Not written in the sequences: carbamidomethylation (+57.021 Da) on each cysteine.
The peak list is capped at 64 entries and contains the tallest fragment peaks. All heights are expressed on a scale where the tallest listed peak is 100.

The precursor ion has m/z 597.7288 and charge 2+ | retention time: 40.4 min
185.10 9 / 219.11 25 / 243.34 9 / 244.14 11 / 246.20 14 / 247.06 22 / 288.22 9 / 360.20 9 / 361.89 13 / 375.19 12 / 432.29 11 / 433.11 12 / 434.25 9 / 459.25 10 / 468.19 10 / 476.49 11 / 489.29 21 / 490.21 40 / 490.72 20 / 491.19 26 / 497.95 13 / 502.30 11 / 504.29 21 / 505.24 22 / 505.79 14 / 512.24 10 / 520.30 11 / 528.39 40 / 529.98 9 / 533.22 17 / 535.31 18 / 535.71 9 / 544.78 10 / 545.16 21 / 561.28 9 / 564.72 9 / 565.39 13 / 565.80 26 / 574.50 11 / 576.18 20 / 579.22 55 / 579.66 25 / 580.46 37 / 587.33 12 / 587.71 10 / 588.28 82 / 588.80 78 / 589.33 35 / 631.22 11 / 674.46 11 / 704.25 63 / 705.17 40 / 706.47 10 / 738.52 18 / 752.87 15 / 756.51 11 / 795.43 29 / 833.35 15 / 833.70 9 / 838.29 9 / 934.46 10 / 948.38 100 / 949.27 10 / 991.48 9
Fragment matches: 219.11 = a_2; 246.20 = y_2; 247.06 = b_2; 361.89 = b_3; 375.19 = y_3; 490.21 = y_4; 588.80 = parent-H2O^2+; 704.25 = y_6; 833.35 = y_7; 948.38 = y_8
Peptide call: DMDEDVDEAR (firm)
Molecular formula: C45H71N13O23S
Calculated mass: 1193.4506 Da
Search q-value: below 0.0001
Precursor neutral mass: 1193.443 Da
Order taken from the database: D1-M2, D5-V6, A9-R10

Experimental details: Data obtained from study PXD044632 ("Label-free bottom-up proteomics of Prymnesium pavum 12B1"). The specimen is from Prymnesium parvum. Sample conditions: strain: 12B1; material: lyophilized cell pellet; extract: tryptic peptides (urea/SDS lysate). Digest: trypsin. MS2 spectra: CID, acquired on Orbitrap Fusion. The fragment scans are low resolution (about ±0.5 m/z).